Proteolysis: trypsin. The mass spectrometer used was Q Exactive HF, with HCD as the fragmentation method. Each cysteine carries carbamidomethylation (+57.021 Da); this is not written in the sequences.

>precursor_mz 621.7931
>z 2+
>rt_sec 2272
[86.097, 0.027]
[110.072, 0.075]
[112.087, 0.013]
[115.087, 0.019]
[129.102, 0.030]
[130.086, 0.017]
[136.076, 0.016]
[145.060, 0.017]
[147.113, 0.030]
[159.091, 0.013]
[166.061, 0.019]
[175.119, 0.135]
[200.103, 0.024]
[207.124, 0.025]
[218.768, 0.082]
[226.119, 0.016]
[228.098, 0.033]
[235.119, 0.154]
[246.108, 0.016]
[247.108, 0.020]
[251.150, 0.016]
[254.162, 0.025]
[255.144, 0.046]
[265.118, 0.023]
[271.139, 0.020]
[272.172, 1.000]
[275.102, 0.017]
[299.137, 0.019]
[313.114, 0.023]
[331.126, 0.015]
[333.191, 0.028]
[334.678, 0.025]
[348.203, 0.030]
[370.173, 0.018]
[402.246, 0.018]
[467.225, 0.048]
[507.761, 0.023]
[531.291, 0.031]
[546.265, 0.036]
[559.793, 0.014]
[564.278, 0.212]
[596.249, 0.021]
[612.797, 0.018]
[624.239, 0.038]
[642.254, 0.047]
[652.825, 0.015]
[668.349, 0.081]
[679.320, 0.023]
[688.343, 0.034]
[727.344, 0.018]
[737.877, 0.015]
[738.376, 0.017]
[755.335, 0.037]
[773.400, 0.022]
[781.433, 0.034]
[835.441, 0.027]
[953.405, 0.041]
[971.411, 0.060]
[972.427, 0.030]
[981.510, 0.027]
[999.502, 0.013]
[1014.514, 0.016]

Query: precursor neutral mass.
In daltons, 1241.572, from (m/z − 1.00728) × 2.

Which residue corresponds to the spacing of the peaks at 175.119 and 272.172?
The spacing comes out at 97.053. That corresponds to proline (P), residue mass 97.053.

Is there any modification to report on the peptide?
No modification to report.

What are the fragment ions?
86.097 = imm L/I; 110.072 = imm H; 112.087 = imm R-NH3; 136.076 = imm Y; 175.119 = y1+; 207.124 = PH-CO internal; 235.119 = PH internal; 251.150 = HI internal; 254.162 = y2-H2O+; 255.144 = y2-NH3+; 265.118 = a2+; 272.172 = y2+; 275.102 = b2-H2O+; 348.203 = PHI internal; 370.173 = y3-NH3+; 467.225 = y8-NH3++; 564.278 = PHITD internal; 624.239 = b5-H2O+; 642.254 = b5+; 727.344 = a6+; 755.335 = b6+; 835.441 = y7+; 953.405 = b8-H2O+; 971.411 = b8+

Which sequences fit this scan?
EYDPHITDPR
Certainty: very high
Likely also present: ENSMIHELNR/2 at m/z 621.80, with 331.126 = b3+; 402.246 = y3+; 531.291 = y4+; 668.349 = y5+; 781.433 = y6+; 999.502 = y8+